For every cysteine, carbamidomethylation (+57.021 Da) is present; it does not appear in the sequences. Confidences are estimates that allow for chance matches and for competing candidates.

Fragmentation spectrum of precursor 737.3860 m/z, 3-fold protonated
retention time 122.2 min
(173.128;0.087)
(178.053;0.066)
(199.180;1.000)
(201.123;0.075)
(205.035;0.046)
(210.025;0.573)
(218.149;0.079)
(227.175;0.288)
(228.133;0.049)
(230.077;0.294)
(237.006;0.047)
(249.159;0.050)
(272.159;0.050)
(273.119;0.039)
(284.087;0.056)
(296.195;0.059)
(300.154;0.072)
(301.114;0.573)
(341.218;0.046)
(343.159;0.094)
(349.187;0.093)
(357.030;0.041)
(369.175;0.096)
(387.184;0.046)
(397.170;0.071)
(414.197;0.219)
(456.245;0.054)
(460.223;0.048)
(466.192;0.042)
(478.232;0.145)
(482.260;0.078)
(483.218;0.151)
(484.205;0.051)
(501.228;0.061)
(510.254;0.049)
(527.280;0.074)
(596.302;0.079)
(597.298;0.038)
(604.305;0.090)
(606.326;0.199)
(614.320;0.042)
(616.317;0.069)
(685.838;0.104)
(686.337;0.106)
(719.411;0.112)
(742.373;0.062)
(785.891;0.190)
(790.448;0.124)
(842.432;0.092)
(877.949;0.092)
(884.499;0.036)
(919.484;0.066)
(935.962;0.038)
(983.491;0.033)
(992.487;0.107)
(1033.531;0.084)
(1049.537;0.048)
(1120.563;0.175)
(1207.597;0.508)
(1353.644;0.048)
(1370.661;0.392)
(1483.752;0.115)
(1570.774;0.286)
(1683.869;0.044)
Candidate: IINDALSLYSSNEAIKEMAK
Confidence in the match: 99%
Runners-up: none
Mods: none | Precursor error: +2.8 ppm | Explained intensity: 76% | Stretches of unproven order: A19-K20
Ion assignments:
218.15	y2 +AK
349.19	y3 +M
478.23	y4 +E
606.33	y5 +K
719.41	y6 +I
790.45	y7 +A
919.48	y8 +E
1033.53	y9 +N
1120.56	y10 +S
1207.60	y11 +S
604.31	y11 2+
1370.66	y12 +Y
685.84	y12 2+
1483.75	y13 +L
742.37	y13 2+
1570.77	y14 +S
785.89	y14 2+
1683.87	y15 +L
842.43	y15 2+
877.95	y16 2+ +A
992.49	y18 2+ +ND
227.18	b2 +II
341.22	b3 +N
456.25	b4 +D
527.28	b5 +A
201.12	y2-NH3
460.22	y4-H2O
1353.64	y12-NH3
983.49	y18-H2O 2+
510.25	b5-NH3
199.18	a2
228.13	internal IN
230.08	internal ND
272.16	internal ALS
300.15	internal DAL
301.11	internal NDA
343.16	internal IND
387.18	internal DALS
414.20	internal INDA
686.34	y12 2+ isotope

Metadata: The study covers Leishmania tarentolae and Trypanosoma cruzi cruzi. Peptides were generated by digestion with trypsin. The measurements were made on Q Exactive.